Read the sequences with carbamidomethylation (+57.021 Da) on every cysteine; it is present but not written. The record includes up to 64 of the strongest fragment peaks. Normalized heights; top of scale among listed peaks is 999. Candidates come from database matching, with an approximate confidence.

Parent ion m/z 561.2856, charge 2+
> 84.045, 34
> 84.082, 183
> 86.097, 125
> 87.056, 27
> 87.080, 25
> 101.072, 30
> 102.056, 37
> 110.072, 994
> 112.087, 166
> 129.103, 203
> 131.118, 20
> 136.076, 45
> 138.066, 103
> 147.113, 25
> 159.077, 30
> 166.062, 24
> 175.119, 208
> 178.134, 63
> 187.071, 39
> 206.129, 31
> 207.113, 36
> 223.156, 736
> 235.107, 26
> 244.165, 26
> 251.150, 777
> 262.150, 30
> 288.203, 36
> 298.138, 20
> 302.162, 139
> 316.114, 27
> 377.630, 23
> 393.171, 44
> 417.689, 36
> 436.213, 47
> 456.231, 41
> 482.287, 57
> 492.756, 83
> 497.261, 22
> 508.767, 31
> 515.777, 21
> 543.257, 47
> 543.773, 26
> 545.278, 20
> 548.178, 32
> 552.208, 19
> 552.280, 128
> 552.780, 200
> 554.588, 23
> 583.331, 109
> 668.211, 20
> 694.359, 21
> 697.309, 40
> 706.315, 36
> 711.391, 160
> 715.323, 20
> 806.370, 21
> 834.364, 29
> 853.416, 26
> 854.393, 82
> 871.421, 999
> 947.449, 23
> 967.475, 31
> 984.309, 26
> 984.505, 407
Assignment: HLCQTGHIR [very high]
PTMs: only the fixed ones
Elemental formula: C46H76N18O13S
Monoisotopic mass: 1120.5560 Da
Bond coverage: 8 of 8
Source protein: Enhancer of mRNA-decapping protein 3 (EDC3, P39998)
Species: Saccharomyces cerevisiae
Matched peaks:
175.119: y1
288.203: y2
482.287: y4
583.331: y5
711.391: y6
871.421: y7
436.213: y7++
984.505: y8
492.756: y8++
251.150: b2
697.309: b6
834.364: b7
417.689: b7++
947.449: b8
694.359: y6-NH3
853.416: y7-H2O
854.393: y7-NH3
967.475: y8-NH3
393.171: b3-H2O
223.156: a2
806.370: a7
552.280: parent-H2O++
159.077: internal TG
84.045: imm(Q-NH3)
86.097: imm(L/I)
101.072: imm(Q)
110.072: imm(H)
112.087: imm(R-NH3)

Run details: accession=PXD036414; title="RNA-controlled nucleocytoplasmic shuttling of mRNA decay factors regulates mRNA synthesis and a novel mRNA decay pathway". organism=Saccharomyces cerevisiae. The sample: treatment: anti-FLAG pull-down (bait Xrn1-FLAG); extract: SDS-PAGE in-gel tryptic digest. enzyme=trypsin. These are HCD spectra acquired on Q Exactive.